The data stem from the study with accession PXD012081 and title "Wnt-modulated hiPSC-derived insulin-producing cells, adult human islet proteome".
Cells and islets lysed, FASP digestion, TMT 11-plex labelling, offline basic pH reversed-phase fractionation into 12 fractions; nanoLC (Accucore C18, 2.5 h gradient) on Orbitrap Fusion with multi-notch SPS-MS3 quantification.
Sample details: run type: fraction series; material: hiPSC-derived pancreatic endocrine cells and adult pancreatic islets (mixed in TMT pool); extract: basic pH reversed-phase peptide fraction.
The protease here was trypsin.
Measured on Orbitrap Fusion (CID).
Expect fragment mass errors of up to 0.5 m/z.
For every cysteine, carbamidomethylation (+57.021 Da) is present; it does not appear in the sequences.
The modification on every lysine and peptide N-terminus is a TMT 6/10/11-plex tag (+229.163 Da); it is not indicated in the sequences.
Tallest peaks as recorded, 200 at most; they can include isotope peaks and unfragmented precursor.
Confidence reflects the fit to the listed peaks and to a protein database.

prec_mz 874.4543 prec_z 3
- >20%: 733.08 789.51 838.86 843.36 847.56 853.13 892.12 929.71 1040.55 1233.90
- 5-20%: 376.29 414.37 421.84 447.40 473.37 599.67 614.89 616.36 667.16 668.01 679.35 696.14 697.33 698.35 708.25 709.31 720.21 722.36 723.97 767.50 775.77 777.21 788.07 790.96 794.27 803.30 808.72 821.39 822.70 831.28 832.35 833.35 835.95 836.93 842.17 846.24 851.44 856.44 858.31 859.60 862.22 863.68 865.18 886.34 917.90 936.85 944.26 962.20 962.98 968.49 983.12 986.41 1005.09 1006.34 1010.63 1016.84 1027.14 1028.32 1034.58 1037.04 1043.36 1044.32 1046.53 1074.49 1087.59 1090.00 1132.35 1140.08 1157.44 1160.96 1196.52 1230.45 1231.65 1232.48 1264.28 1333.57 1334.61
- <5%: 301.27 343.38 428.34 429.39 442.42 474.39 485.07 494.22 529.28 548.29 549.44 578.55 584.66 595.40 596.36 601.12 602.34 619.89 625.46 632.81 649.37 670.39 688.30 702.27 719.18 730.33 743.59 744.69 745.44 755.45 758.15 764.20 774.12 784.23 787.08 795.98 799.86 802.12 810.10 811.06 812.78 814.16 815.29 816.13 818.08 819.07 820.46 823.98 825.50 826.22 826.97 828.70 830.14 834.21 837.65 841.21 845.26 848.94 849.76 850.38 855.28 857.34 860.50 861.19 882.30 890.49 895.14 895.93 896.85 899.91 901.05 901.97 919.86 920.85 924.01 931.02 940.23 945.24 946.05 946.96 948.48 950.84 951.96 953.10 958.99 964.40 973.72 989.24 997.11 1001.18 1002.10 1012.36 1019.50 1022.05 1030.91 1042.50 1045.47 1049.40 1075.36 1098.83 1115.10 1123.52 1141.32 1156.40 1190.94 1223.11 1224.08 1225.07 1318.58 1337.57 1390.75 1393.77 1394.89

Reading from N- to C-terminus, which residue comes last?
K, lysine.

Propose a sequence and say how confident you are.
AFTHTAQYDEAISDYFRK (confidence 99%)

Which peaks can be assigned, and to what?
376.29 [y1] | 421.84 [y4^2] | 614.89 [y8^2] | 679.35 [y3 or y9^2] | 697.33 [b10^2] | 733.08 [b11^2] | 789.51 [b12^2] | 858.31 [b6] | 962.98 [b15-H2O^2] | 968.49 [y14^2 or b7-H2O] | 986.41 [b7] | 1087.59 [y16^2]

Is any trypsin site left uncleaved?
Missed cleavage count: 1; located after R17.

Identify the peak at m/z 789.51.
m/z 789.51 is assigned as b12^2, that is, the first 12 residues (AFTHTAQYDEAI), charge 2+.

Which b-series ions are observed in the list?
b6, b7, b10, b11 and b12.

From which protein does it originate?
Bifunctional purine biosynthesis protein ATIC (ATIC, P31939), residues 178 to 195.